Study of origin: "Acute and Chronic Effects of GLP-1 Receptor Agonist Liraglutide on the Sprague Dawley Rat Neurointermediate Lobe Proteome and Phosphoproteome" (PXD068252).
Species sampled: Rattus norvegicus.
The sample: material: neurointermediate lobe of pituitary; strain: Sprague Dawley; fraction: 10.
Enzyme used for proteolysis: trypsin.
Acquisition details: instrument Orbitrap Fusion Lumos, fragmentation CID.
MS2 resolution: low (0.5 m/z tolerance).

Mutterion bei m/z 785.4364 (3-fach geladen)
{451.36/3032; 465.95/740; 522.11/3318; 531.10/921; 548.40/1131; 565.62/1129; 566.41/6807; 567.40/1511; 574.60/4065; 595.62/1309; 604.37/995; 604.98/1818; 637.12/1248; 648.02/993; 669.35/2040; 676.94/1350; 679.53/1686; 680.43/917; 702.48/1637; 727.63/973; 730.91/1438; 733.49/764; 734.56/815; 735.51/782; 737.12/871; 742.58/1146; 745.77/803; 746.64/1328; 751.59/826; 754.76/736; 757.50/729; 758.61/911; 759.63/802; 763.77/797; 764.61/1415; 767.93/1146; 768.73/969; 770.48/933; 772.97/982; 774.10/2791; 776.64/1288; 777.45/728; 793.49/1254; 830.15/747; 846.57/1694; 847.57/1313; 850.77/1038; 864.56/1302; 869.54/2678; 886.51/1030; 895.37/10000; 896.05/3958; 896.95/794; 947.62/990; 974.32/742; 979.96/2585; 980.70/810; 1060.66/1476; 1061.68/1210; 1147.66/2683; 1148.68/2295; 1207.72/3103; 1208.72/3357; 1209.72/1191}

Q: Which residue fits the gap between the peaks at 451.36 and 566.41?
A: That is a gap of 115.05, so it matches aspartate (D) (residue mass 115.03).

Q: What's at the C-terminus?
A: That is lysine (K).

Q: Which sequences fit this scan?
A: (+304.21)-LEWLTLM(+15.99)PDAANLDK(+304.21)
Reliability: 0.99

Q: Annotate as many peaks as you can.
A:
y1	451.36
y2-H2O	548.40
y2	566.41
y2 13C	567.40
y8^2+	574.60
b7^2+	604.37
y9^2+	648.02
y3	679.53
y3 13C	680.43
b3	733.49
b10-H2O^2+	737.12
y11^2+	754.76
y4	793.49
b4	846.57
y5	864.56
b13^2+	895.37
b5	947.62
b6	1060.66
b6 13C	1061.68
y8	1147.66
y8 13C	1148.68
b7	1207.72